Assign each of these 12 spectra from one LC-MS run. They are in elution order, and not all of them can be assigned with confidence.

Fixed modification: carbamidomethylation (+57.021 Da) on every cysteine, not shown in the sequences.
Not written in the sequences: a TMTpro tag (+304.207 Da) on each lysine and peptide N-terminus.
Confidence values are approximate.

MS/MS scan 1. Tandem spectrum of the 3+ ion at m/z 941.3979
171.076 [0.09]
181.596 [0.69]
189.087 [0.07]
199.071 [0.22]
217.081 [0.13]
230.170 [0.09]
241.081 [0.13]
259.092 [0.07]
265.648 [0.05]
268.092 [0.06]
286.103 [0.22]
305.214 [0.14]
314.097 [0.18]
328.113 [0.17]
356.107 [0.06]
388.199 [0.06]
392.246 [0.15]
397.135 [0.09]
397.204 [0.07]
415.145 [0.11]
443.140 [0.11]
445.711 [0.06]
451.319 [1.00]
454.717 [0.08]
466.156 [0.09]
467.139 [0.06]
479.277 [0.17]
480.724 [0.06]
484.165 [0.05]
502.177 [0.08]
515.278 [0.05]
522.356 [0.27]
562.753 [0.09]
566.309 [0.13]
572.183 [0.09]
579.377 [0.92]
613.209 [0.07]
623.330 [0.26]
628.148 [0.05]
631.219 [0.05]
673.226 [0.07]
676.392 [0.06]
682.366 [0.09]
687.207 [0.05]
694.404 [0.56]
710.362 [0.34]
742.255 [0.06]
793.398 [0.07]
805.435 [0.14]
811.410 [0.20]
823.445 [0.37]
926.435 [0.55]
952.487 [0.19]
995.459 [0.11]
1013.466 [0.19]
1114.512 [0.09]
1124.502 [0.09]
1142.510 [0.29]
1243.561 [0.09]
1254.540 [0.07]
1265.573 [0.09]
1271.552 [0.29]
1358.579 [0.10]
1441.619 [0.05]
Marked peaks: 171.076 -> int(ST-H2O), 189.087 -> int(ST), 199.071 -> int(TD-H2O), 217.081 -> int(TD), 241.081 -> int(EE-H2O), 259.092 -> int(EE), 305.214 -> cleaved tag, 392.246 -> b1, 451.319 -> y1, 479.277 -> b2, 522.356 -> y2, 566.309 -> b3, 579.377 -> y3, 623.330 -> b4, 676.392 -> y4-H2O, 682.366 -> a5, 694.404 -> y4, 710.362 -> b5, 793.398 -> b6-H2O, 805.435 -> y5-H2O, 811.410 -> b6, 823.445 -> y5, 926.435 -> b7, 952.487 -> y6, 995.459 -> b8-H2O, 1013.466 -> b8, 1114.512 -> a9, 1124.502 -> b9-H2O, 1142.510 -> b9, 1243.561 -> a10, 1265.573 -> y9-H3PO4, 1271.552 -> b10, 1358.579 -> b11, 1441.619 -> b12-H2O
Candidate peptides:
  SSSGSTDSEESTDS[+79.9663]EEEDGAK	85%
  SSSGSTDSEEST[+79.9663]DSEEEDGAK	10%
From protein: Serine/threonine-protein phosphatase 6 regulatory subunit 3 (Ppp6r3, Q922D4)
Position in protein: 609-629
Organism: Mus musculus

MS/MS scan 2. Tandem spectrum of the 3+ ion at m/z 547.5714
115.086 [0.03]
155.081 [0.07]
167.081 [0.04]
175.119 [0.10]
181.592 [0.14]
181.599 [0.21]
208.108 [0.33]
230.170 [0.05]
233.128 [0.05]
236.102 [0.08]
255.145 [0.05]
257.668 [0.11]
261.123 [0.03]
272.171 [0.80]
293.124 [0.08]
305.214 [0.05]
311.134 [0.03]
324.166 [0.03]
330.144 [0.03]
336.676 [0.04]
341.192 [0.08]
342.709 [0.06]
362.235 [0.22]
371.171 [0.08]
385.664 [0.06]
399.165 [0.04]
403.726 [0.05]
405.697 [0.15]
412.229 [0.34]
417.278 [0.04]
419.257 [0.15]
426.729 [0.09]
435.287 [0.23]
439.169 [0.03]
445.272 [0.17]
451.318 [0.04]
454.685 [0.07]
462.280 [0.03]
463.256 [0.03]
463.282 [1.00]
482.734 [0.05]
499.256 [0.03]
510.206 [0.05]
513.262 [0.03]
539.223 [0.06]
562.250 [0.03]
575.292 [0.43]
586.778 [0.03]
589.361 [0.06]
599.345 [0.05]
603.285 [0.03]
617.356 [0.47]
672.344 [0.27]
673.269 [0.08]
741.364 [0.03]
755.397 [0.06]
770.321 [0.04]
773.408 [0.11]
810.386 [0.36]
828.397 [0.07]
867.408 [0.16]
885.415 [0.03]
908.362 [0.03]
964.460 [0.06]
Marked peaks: 155.081 -> int(PG), 175.119 -> y1, 233.128 -> int(PY-CO), 255.145 -> y2-NH3, 261.123 -> int(PY), 272.171 -> y2, 305.214 -> cleaved tag, 336.676 -> y6-H3PO4 2+, 341.192 -> y3-H3PO4, 362.235 -> b1, 385.664 -> y6 2+, 412.229 -> y4-H3PO4, 435.287 -> a2, 439.169 -> y3, 445.272 -> b2-H2O, 463.282 -> b2, 510.206 -> y4, 575.292 -> y5-H3PO4, 589.361 -> a4, 599.345 -> b4-H2O, 617.356 -> b4, 672.344 -> y6-H3PO4, 673.269 -> y5, 770.321 -> y6, 773.408 -> b6-H3PO4
Candidate peptides:
  GTPGSS[+79.9663]PYAS[+79.9663]PR	85%
  GTPGS[+79.9663]SPYAS[+79.9663]PR	10%
From protein: Leiomodin-2 (Lmod2, Q3UHZ5)
Position in protein: 390-401
Organism: Mus musculus

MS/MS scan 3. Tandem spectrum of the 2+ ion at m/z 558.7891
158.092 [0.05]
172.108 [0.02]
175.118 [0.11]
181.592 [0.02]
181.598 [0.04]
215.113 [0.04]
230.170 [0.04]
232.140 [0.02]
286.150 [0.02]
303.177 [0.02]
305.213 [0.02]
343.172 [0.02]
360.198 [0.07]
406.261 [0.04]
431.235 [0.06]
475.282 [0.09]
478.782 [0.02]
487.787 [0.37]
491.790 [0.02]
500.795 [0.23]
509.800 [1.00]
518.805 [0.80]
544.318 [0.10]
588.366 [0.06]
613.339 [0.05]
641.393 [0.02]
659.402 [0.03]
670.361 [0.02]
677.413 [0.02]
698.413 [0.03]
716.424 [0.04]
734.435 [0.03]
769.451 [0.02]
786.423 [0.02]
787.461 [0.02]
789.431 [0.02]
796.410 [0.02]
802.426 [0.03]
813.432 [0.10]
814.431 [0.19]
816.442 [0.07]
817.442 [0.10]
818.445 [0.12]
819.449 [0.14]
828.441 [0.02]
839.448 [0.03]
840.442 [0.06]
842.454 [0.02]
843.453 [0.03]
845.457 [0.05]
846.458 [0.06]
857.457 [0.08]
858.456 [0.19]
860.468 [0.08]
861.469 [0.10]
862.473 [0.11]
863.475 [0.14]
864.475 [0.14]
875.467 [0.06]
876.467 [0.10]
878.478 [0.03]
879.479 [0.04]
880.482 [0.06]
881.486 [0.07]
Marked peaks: 158.092 -> y1-NH3, 175.118 -> y1, 215.113 -> y2-NH3, 232.140 -> y2, 286.150 -> y3-NH3, 303.177 -> y3, 305.213 -> cleaved tag, 343.172 -> y4-NH3, 360.198 -> y4, 406.261 -> b1, 431.235 -> y5, 475.282 -> b2-H3PO4, 509.800 -> prec-H3PO4 2+, 544.318 -> y6, 588.366 -> b3-H3PO4, 613.339 -> y7-H3PO4, 659.402 -> b4-H3PO4, 716.424 -> b5-H3PO4, 787.461 -> b6-H3PO4
Candidate peptides:
  TS[+79.9663]LAGAGR	99%
From protein: Myosin-binding protein C, cardiac-type (Mybpc3, O70468)
Position in protein: 272-279
Organism: Mus musculus

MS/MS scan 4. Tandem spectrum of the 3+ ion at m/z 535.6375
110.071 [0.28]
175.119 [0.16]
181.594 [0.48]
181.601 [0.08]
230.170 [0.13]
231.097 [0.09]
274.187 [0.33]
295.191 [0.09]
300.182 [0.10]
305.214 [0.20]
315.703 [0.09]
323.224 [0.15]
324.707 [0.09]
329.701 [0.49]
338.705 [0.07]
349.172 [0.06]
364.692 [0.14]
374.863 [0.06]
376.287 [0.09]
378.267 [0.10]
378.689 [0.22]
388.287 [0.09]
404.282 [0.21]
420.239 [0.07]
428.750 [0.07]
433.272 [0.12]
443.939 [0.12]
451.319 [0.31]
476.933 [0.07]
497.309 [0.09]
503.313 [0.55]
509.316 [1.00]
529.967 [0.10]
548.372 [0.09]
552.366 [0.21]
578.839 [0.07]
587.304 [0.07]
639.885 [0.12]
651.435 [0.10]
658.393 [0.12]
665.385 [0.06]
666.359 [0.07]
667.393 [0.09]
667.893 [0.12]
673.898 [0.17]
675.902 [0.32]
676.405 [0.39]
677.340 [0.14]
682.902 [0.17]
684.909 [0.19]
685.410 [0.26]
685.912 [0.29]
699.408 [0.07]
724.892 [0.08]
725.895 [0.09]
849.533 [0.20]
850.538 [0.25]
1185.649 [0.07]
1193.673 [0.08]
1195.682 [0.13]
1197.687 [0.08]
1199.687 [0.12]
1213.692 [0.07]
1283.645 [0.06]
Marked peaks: 295.191 -> b2 2+, 305.214 -> cleaved tag, 329.701 -> b3-H3PO4 2+, 378.689 -> b3 2+, 428.750 -> b5-H3PO4 2+, 433.272 -> b1, 451.319 -> y1, 529.967 -> prec-NH3 3+, 552.366 -> y2, 651.435 -> y3, 658.393 -> b3-H3PO4, 849.533 -> y5
Candidate peptides:
  QRS[+79.9663]PTVTK	95%
From protein: Serine/arginine repetitive matrix protein 1 (Srrm1, Q52KI8)
Position in protein: 662-669
Organism: Mus musculus

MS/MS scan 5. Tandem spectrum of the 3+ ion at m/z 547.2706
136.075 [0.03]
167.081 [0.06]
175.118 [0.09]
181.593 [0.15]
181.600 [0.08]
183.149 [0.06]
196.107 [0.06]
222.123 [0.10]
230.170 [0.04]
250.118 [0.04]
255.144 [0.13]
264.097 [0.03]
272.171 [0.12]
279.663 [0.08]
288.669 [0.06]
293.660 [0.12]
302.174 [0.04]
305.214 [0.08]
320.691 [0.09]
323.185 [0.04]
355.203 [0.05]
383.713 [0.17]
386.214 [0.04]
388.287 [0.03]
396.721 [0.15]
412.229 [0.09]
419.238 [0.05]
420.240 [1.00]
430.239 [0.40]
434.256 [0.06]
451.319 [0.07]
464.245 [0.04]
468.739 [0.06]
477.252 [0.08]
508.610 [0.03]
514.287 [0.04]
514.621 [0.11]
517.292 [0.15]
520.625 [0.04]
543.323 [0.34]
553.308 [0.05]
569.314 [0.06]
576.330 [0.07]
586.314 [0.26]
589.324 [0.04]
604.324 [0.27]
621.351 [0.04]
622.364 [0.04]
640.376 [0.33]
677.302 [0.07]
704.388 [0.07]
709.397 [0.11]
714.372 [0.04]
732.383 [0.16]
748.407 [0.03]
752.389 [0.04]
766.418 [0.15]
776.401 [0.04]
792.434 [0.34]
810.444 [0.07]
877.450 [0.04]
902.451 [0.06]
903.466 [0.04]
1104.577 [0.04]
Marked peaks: 175.118 -> y1, 255.144 -> y2-NH3, 272.171 -> y2, 305.214 -> cleaved tag, 320.691 -> y6 2+, 412.229 -> y4-H2O, 420.240 -> b1, 430.239 -> y4, 517.292 -> b2, 543.323 -> y5, 576.330 -> a3, 586.314 -> b3-H2O, 604.324 -> b3, 622.364 -> y6-H2O, 640.376 -> y6, 704.388 -> a4, 709.397 -> y7-H3PO4, 714.372 -> b4-H2O, 732.383 -> b4, 810.444 -> y8-H3PO4, 902.451 -> b6-H3PO4
Candidate peptides:
  DPSQTS[+79.9663]PLGTPR	98%
From protein: Pleckstrin homology domain-containing family A member 6 (Plekha6, Q7TQG1)
Position in protein: 859-870
Organism: Mus musculus

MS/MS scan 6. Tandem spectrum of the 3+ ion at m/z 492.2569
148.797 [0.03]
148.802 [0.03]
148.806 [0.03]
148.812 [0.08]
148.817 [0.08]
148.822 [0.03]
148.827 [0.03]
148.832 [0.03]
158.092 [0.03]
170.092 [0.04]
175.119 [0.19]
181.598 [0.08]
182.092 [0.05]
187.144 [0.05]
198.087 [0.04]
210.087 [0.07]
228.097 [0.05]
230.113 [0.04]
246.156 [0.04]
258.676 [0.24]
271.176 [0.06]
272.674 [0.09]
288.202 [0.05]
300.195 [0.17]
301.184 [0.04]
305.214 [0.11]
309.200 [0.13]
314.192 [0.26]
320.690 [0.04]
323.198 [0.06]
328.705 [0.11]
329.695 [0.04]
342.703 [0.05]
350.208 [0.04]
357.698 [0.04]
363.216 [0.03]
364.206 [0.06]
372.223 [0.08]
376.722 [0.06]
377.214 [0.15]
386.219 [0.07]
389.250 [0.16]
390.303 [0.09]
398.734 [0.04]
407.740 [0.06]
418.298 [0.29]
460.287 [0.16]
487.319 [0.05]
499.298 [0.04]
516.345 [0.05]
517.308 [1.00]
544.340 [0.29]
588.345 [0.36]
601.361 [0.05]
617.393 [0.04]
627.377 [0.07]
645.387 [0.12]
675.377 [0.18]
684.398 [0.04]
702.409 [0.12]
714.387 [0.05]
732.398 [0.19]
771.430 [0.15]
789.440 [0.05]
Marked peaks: 158.092 -> y1-NH3, 175.119 -> y1, 230.113 -> int(GAT), 271.176 -> y2-NH3, 288.202 -> y2, 305.214 -> cleaved tag, 357.698 -> y8-H2O 2+, 372.223 -> y3-NH3, 389.250 -> y3, 390.303 -> a1, 418.298 -> b1, 460.287 -> y4, 487.319 -> b2-H3PO4, 499.298 -> y5-H2O, 517.308 -> y5, 544.340 -> b3-H3PO4, 588.345 -> y6, 645.387 -> b4-H3PO4, 675.377 -> y7, 702.409 -> b5-H3PO4, 714.387 -> y8-H2O, 732.398 -> y8, 789.440 -> b6-H3PO4
Candidate peptides:
  LS[+79.9663]GTGSAGATIR	98%
From protein: Phosphoglucomutase-1 (Pgm1, Q9D0F9)
Position in protein: 504-515
Organism: Mus musculus

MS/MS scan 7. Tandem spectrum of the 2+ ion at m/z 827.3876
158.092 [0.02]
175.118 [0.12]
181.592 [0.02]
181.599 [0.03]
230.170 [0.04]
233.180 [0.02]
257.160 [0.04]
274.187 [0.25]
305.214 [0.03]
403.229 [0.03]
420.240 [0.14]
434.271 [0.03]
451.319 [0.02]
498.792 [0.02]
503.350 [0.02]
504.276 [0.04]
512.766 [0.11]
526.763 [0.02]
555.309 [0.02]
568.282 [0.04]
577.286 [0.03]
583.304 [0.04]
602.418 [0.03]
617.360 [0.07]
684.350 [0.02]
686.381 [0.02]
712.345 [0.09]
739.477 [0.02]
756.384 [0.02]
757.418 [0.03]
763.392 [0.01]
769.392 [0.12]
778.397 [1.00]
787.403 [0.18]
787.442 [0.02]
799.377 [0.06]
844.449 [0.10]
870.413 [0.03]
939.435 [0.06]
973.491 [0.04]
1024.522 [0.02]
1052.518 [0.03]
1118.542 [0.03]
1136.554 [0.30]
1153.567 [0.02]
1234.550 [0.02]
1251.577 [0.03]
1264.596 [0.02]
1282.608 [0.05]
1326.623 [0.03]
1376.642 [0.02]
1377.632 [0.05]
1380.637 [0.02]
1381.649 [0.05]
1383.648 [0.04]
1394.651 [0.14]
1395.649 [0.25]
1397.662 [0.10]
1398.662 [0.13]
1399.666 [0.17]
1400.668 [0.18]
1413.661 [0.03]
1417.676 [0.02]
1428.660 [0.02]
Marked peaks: 158.092 -> y1-NH3, 175.118 -> y1, 257.160 -> y2-NH3, 274.187 -> y2, 305.214 -> cleaved tag, 403.229 -> y3, 420.240 -> b1, 504.276 -> y4, 555.309 -> a2, 583.304 -> b2, 617.360 -> y5, 684.350 -> a3, 686.381 -> y6-H3PO4, 712.345 -> b3, 757.418 -> y7-H3PO4, 778.397 -> prec-H3PO4 2+, 799.377 -> b4, 844.449 -> y8-H3PO4, 870.413 -> b5, 939.435 -> b6-H3PO4, 973.491 -> y9-H3PO4, 1052.518 -> b7-H3PO4, 1136.554 -> y10-H3PO4, 1153.567 -> b8-H3PO4, 1282.608 -> b9-H3PO4
Candidate peptides:
  DYESAS[+79.9663]LTEVR	99%
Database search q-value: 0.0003
From protein: Alpha-actinin-2 (Actn2, Q9JI91)
Position in protein: 428-438
Organism: Mus musculus

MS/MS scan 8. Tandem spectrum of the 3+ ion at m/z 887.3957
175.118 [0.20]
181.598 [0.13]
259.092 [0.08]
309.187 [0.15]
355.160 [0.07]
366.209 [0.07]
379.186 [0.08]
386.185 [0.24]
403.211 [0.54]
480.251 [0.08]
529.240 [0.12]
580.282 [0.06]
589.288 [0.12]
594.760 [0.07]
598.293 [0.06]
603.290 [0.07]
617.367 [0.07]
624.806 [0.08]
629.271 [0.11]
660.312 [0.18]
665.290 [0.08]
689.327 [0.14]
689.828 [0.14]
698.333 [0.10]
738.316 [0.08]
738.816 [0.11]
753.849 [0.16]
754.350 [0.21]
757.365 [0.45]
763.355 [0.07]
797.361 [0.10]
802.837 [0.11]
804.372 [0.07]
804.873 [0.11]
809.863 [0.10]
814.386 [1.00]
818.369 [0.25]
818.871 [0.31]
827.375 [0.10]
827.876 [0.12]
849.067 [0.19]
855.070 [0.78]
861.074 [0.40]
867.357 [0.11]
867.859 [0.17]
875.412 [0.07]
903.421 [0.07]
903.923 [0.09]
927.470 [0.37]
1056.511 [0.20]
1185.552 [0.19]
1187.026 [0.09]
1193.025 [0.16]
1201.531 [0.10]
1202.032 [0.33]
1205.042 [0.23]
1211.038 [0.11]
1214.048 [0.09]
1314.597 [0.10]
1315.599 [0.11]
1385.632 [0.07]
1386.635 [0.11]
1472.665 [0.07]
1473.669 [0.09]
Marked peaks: 175.118 -> y1, 259.092 -> int(EE), 309.187 -> b3-H3PO4 2+, 355.160 -> int(PGAE), 366.209 -> b4-H3PO4 2+, 379.186 -> y7 2+, 386.185 -> y3-NH3, 403.211 -> y3, 480.251 -> b7-H3PO4 2+, 529.240 -> b7 2+, 589.288 -> b9-H3PO4 2+, 594.760 -> b8 2+, 603.290 -> y5, 617.367 -> b3-H3PO4, 624.806 -> b10-H3PO4 2+, 629.271 -> b9-H2O 2+, 660.312 -> y6, 689.327 -> b11-H3PO4 2+, 689.828 -> b11-H3PO4 2+ iso1, 738.316 -> b11 2+, 738.816 -> b11 2+ iso1, 753.849 -> b12-H3PO4 2+, 754.350 -> b12-H3PO4 2+ iso1, 757.365 -> y7, 797.361 -> y8-NH3, 802.837 -> b12 2+, 814.386 -> y8, 818.369 -> b13-H3PO4 2+, 818.871 -> b13-H3PO4 2+ iso1, 867.357 -> b13 2+, 867.859 -> b13 2+ iso1, 903.421 -> b15-H3PO4 2+, 903.923 -> b15-H3PO4 2+ iso1, 927.470 -> y9, 1056.511 -> y10, 1185.552 -> y11, 1314.597 -> y12, 1315.599 -> y12 iso1, 1385.632 -> y13, 1386.635 -> y13 iso1, 1472.665 -> y14, 1473.669 -> y14 iso1
Candidate peptides:
  RSS[+79.9663]NNGGMSAEEEIGPGAEPMR	60%
  RS[+79.9663]SNNGGMSAEEEIGPGAEPMR	35%
From protein: LOC633594 protein (Mylk3, B2RQL6)
Position in protein: 382-403
Organism: Mus musculus

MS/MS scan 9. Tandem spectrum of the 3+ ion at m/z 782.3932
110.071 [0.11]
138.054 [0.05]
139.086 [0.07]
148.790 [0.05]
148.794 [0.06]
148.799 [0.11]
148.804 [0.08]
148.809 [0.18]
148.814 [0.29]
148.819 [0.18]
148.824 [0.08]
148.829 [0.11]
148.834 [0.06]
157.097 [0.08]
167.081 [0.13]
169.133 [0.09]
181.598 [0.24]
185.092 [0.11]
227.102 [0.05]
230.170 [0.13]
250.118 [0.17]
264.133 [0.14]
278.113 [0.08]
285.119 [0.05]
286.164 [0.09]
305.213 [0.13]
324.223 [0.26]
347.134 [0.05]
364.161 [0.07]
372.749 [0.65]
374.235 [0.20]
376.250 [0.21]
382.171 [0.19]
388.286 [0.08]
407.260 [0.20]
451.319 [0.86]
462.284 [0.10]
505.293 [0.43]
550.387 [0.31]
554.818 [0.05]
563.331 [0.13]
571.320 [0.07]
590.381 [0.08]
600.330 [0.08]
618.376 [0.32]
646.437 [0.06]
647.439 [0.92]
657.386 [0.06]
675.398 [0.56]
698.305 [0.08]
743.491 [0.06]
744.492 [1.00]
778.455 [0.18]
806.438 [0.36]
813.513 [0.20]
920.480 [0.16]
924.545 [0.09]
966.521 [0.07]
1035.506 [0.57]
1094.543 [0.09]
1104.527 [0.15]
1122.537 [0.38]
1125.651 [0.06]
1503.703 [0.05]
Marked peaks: 157.097 -> int(SP-CO), 167.081 -> int(SP-H2O), 185.092 -> int(SP), 305.213 -> cleaved tag, 324.223 -> y3 2+, 372.749 -> y4 2+, 376.250 -> b1, 407.260 -> y5-H3PO4 2+, 451.319 -> y1, 505.293 -> b2, 550.387 -> y2, 563.331 -> y8-H3PO4 2+, 590.381 -> a3, 618.376 -> b3, 647.439 -> y3, 657.386 -> b4-H2O, 675.398 -> b4, 744.492 -> y4, 806.438 -> b5, 813.513 -> y5-H3PO4, 920.480 -> b6, 1035.506 -> b7, 1094.543 -> a8, 1104.527 -> b8-H2O, 1122.537 -> b8, 1125.651 -> y8-H3PO4, 1503.703 -> b12-H3PO4
Candidate peptides:
  AELGMNDSPSQS[+79.9663]PPVK	98%
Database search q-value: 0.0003

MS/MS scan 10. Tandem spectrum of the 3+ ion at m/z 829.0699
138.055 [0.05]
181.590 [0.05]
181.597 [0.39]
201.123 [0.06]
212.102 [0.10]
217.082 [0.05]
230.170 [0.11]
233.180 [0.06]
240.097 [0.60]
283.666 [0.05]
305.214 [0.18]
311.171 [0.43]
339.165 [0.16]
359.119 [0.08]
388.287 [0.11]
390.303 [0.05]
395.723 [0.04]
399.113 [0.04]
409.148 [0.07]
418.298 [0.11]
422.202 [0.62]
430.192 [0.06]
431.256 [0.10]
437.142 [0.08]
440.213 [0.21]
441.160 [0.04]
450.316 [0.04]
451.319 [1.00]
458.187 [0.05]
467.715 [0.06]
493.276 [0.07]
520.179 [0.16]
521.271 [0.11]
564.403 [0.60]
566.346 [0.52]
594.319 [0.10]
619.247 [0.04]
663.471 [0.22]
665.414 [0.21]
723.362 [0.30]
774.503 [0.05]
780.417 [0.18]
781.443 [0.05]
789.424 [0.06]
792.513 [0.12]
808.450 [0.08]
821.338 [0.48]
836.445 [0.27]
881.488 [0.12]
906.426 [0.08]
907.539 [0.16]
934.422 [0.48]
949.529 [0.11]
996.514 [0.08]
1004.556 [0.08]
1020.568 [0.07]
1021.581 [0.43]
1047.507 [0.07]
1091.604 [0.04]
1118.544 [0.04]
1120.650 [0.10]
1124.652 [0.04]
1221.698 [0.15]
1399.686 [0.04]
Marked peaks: 305.214 -> cleaved tag, 431.256 -> b2-H3PO4, 451.319 -> y1, 566.346 -> y2, 594.319 -> b3-H3PO4, 665.414 -> y3, 723.362 -> b4-H3PO4, 821.338 -> b4, 836.445 -> b5-H3PO4, 881.488 -> y5, 906.426 -> a5, 934.422 -> b5, 949.529 -> b6-H3PO4, 996.514 -> y6, 1020.568 -> b7-H3PO4, 1047.507 -> b6, 1091.604 -> b8-H3PO4, 1118.544 -> b7
Candidate peptides:
  GS[+79.9663]YEIIAANGEDTDVDK	99%
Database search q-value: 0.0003
From protein: Coagulation factor V (F5, O88783)
Position in protein: 934-950
Organism: Mus musculus

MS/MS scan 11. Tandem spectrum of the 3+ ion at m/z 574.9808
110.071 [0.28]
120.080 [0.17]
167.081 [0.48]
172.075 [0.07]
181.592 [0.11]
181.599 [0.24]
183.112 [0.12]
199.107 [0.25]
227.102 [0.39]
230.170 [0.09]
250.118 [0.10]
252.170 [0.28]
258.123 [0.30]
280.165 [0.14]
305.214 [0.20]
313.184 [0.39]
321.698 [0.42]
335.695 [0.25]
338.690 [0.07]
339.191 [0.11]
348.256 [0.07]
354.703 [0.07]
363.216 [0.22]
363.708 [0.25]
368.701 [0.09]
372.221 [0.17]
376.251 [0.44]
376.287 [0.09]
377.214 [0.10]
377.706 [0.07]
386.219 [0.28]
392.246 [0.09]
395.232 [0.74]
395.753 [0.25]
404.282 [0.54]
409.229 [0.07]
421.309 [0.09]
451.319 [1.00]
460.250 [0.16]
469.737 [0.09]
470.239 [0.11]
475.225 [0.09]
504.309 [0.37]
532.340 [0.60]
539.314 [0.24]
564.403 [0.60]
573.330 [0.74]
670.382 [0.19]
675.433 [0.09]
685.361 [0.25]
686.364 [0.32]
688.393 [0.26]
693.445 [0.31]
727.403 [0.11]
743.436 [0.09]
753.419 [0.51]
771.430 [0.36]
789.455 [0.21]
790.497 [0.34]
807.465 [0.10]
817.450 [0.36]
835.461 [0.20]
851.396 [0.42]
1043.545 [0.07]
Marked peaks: 120.080 -> immonium F, 305.214 -> cleaved tag, 376.287 -> a1, 395.753 -> y4 2+, 404.282 -> b1, 451.319 -> y1, 532.340 -> b2, 564.403 -> y2, 675.433 -> y3-H2O, 688.393 -> b4-H3PO4, 693.445 -> y3, 790.497 -> y4, 835.461 -> b5-H3PO4
Candidate peptides:
  VQS[+79.9663]SFPEIK	60%
  VQSS[+79.9663]FPEIK	35%
From protein: Microtubule-associated protein (Map4, A0A0G2JFH2)
Position in protein: 698-706
Organism: Mus musculus

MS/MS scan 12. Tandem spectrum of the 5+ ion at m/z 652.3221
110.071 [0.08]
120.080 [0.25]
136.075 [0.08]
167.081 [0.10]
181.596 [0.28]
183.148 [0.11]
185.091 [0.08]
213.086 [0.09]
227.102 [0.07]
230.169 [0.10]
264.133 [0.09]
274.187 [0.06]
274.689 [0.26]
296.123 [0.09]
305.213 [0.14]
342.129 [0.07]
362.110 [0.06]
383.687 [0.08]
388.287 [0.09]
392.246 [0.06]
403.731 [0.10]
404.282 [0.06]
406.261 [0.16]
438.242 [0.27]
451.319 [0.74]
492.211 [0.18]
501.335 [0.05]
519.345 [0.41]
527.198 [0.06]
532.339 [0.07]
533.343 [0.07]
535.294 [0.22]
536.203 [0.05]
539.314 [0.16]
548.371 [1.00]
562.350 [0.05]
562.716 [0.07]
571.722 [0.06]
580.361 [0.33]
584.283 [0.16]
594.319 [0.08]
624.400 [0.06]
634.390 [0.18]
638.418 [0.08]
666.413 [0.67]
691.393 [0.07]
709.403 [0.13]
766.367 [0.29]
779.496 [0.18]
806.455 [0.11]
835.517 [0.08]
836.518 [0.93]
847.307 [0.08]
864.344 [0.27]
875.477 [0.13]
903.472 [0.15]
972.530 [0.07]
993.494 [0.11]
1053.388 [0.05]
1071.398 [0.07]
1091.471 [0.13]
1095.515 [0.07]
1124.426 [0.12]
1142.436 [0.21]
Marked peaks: 110.071 -> immonium H, 120.080 -> immonium F, 185.091 -> int(PD-CO), 213.086 -> int(PD), 227.102 -> int(PE), 305.213 -> cleaved tag, 342.129 -> int(PDE), 362.110 -> int(PPS[+79.9663]), 403.731 -> y4 2+, 406.261 -> b1, 438.242 -> y5-H3PO4 2+, 451.319 -> y1, 501.335 -> b2-H2O, 519.345 -> b2, 535.294 -> y7-H3PO4 2+, 562.350 -> y2-H2O, 580.361 -> y2, 584.283 -> y7 2+, 638.418 -> a3, 666.413 -> b3, 691.393 -> y3-H2O, 709.403 -> y3, 779.496 -> b4, 806.455 -> y4, 836.518 -> b5, 875.477 -> y5-H3PO4, 972.530 -> y6-H3PO4
Candidate peptides:
  TLFLGIPDENFEDHSAPPS[+79.9663]PEEK	99%
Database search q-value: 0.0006
From protein: Mitogen-activated protein kinase kinase kinase 5 (Map3k5, O35099)
Position in protein: 1022-1044
Organism: Mus musculus

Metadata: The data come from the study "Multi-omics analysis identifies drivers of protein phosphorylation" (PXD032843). The specimen is from Mus musculus. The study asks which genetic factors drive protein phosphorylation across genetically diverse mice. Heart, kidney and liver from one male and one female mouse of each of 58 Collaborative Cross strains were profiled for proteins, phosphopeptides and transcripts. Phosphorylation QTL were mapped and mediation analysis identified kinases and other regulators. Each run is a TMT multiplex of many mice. The sample was digested using trypsin. Which fragmentation method? HCD.